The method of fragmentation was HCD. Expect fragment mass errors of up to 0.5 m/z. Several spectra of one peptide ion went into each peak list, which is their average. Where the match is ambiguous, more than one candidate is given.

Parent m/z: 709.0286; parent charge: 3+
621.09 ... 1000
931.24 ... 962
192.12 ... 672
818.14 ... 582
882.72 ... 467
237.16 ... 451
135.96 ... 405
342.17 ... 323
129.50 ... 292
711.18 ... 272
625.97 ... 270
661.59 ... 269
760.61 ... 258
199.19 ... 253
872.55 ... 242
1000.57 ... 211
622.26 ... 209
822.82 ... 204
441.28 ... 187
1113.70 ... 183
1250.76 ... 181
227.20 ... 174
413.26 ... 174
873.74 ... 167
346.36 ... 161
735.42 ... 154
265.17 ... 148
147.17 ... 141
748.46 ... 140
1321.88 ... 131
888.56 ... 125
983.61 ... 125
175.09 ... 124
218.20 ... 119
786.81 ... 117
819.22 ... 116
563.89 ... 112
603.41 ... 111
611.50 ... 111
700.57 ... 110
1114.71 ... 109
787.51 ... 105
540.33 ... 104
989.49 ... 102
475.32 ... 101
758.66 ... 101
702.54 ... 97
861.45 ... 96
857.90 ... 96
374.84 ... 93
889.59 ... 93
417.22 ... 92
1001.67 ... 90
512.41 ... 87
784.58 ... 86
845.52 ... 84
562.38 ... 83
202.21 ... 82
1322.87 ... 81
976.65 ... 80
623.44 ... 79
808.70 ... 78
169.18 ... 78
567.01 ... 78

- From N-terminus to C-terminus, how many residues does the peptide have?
  A total of 19 residues.

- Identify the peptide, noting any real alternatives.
  YTPEDVVAHIQHLFEGAAK (0.99)

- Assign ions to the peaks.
  135.96 [imm Y]; 147.17 [y1]; 218.20 [y2]; 237.16 [a2]; 265.17 [b2]; 346.36 [y4]; 475.32 [y5]; 621.09 [y17+++]; 625.97 [y11++]; 661.59 [y12++]; 711.18 [y13++]; 735.42 [y7]; 760.61 [y14++]; 818.14 [y15++]; 872.55 [y8]; 873.74 [y8 isotope]; 882.72 [y16++]; 931.24 [y17++]; 983.61 [y9-NH3]; 1000.57 [y9]; 1001.67 [y9 isotope]; 1113.70 [y10]; 1114.71 [y10 isotope]; 1250.76 [y11]; 1321.88 [y12]; 1322.87 [y12 isotope]

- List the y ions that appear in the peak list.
  y1, y2, y4, y5, y7, y8, y9, y10, y11, y12, y13, y14, y15, y16 and y17.

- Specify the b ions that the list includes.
  b2.